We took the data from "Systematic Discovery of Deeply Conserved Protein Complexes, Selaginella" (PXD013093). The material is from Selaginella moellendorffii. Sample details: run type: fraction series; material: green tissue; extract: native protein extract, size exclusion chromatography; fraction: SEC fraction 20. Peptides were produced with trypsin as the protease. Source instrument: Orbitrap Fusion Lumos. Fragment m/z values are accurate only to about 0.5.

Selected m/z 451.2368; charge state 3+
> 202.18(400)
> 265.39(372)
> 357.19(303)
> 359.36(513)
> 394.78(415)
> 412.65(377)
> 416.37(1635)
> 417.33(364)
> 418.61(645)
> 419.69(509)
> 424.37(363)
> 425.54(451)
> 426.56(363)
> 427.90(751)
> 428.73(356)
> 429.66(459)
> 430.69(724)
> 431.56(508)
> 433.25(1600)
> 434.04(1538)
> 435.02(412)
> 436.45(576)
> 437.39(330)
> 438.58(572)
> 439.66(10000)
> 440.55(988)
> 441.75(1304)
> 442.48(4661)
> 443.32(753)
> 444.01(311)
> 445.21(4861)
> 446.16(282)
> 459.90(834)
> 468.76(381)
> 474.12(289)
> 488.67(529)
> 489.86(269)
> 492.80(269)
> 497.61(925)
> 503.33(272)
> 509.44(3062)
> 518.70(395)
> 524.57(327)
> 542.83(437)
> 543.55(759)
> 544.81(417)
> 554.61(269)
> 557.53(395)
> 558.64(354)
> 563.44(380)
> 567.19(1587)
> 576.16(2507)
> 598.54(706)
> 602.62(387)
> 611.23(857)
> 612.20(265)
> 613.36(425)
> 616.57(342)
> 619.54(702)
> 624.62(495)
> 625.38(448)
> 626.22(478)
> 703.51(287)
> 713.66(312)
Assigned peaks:
359.36	y3 +PSR
416.37	y4 +G
616.57	y6 +SL
576.16	y11++
202.18	b2 +NS
445.21	b4 +DK
497.61	b10++
509.44	y10-H2O++
567.19	y11-H2O++
459.90	b9-H2O++
417.33	y4 isotope
446.16	b4 isotope
Proposed peptide: NSDKPPPSLGPSR (confidence 99%)
Modifications: none; Precursor mass error: -0.4 ppm; Bond coverage: 5 of 12